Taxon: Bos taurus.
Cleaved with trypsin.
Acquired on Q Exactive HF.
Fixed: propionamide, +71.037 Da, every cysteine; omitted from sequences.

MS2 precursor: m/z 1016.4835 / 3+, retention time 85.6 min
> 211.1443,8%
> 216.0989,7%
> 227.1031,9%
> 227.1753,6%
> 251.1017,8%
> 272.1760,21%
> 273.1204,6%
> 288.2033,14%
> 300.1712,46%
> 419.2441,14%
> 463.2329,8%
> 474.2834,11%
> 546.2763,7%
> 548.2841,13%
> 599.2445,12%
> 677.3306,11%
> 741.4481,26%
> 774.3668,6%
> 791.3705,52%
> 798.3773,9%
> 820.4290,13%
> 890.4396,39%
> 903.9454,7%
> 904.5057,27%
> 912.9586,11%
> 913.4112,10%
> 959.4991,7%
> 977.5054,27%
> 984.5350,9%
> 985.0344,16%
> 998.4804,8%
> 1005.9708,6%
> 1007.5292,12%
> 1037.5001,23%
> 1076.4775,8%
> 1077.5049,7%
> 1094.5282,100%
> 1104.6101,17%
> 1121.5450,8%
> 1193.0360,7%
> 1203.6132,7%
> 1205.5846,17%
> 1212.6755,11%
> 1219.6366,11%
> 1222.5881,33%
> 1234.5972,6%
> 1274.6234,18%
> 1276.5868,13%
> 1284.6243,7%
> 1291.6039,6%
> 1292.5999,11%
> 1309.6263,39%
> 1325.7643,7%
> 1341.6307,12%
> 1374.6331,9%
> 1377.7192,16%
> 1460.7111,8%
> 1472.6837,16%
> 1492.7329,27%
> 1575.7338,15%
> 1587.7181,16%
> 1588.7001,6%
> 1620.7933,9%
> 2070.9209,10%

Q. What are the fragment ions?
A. 1094.5282 (y9); 791.3705 (y6); 300.1712 (b2); 890.4396 (y7); 1309.6263 (y11); 1222.5881 (y10); 977.5054 (b8); 1037.5001 (y8); 272.1760 (a2); 1274.6234 (b11); 1587.7181 (y13); 1472.6837 (y12); 1575.7338 (b13); 288.2033 (y2); 419.2441 (y3); 548.2841 (y4); 599.2445 (internal PEAWD); 1292.5999 (y11-17); 677.3306 (y5); 913.4112 (b15^2+); 2070.9209 (y17); 1374.6331 (y23^2+); 227.1031 (internal PE); 463.2329 (b3); 251.1017 (internal YS); 1460.7111 (b12); 216.0989 (internal SQ); 546.2763 (b4-18); 1203.6132 (b10); 959.4991 (b8-18); 1077.5049 (y9-17); 1193.0360 (y20^2+); 1005.9708 (b17^2+); 273.1204 (internal SQG); 1291.6039 (y11-18)

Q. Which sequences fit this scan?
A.
  LWYTVDKAPEAWDYSQGFVNEEMIR (confidence 0.99)
Looks chimeric with: IIWQDGTDSIYPAVWLR (2+), giving 227.1753 (b2); 474.2834 (y3); 904.5057 (y7); 1377.7192 (y12); 1492.7329 (y13); 1620.7933 (y14)